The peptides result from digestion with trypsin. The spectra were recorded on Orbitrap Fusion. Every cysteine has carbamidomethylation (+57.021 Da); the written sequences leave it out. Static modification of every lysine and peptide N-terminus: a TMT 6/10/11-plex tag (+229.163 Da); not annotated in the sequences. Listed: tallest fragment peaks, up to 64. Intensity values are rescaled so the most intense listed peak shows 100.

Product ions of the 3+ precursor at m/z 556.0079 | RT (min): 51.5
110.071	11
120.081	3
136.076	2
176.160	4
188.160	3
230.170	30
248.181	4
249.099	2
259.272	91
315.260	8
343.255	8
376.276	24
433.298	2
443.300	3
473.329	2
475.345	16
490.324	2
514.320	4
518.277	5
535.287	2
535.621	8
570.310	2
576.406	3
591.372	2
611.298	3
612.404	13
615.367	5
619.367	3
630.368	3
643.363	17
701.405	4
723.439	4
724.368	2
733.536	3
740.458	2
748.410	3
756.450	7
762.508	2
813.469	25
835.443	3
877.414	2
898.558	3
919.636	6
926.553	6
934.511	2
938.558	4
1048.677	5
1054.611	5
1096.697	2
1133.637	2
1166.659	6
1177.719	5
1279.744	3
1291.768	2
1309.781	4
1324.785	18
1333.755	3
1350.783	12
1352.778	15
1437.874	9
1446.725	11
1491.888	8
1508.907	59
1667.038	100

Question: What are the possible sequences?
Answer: LGNELGIQHVK
Reliability: very high, 99%
Also possible: -

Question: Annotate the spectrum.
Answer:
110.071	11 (H immonium)
120.081	3 (unknown)
136.076	2 (unknown)
176.160	4 (unknown)
188.160	3 (unknown)
230.170	30 (intact tag)
248.181	4 (unknown)
249.099	2 (unknown)
259.272	91 (unknown)
315.260	8 (a1)
343.255	8 (b1)
376.276	24 (y1)
433.298	2 (unknown)
443.300	3 (unknown)
473.329	2 (unknown)
475.345	16 (y2)
490.324	2 (unknown)
514.320	4 (b3)
518.277	5 (unknown)
535.287	2 (unknown)
535.621	8 (unknown)
570.310	2 (unknown)
576.406	3 (unknown)
591.372	2 (unknown)
611.298	3 (unknown)
612.404	13 (y3)
615.367	5 (a4)
619.367	3 (unknown)
630.368	3 (unknown)
643.363	17 (b4)
701.405	4 (unknown)
723.439	4 (y4-NH3)
724.368	2 (unknown)
733.536	3 (unknown)
740.458	2 (y4)
748.410	3 (unknown)
756.450	7 (b5)
762.508	2 (unknown)
813.469	25 (b6)
835.443	3 (unknown)
877.414	2 (unknown)
898.558	3 (a7)
919.636	6 (unknown)
926.553	6 (b7)
934.511	2 (unknown)
938.558	4 (unknown)
1048.677	5 (unknown)
1054.611	5 (b8)
1096.697	2 (unknown)
1133.637	2 (unknown)
1166.659	6 (unknown)
1177.719	5 (unknown)
1279.744	3 (unknown)
1291.768	2 (unknown)
1309.781	4 (unknown)
1324.785	18 (unknown)
1333.755	3 (unknown)
1350.783	12 (unknown)
1352.778	15 (unknown)
1437.874	9 (unknown)
1446.725	11 (unknown)
1491.888	8 (unknown)
1508.907	59 (unknown)
1667.038	100 (unknown)

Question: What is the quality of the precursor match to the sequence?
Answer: The error is +2.4 ppm relative to the theoretical m/z of 556.0066.

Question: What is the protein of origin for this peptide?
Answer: UDP-N-acetylmuramoylalanine--D-glutamate ligase (murD, Q03522), residues 389 to 399.

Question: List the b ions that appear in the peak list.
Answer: b1, b3, b4, b5, b6, b7 and b8.

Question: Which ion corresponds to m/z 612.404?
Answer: The identity of the m/z 612.404 peak is y3: the last 3 residues (HVK), charge 1+.